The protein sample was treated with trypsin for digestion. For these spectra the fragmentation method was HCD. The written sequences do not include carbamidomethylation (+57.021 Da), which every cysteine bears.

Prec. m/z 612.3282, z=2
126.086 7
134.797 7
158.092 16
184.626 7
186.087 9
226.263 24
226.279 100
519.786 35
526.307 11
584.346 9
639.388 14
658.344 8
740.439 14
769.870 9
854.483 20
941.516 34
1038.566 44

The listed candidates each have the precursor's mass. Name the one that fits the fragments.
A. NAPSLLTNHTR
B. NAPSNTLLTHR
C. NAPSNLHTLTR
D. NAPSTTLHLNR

Best fit: B
Counting the matched b and y ions gives 5 for A, 8 for B, 6 for C and 5 for D.

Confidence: secure, 99%
Identified fragments: 158.092 = a2, 186.087 = b2, 519.786 = y9^2+, 526.307 = y4, 639.388 = y5, 740.439 = y6, 854.483 = y7, 941.516 = y8, 1038.566 = y9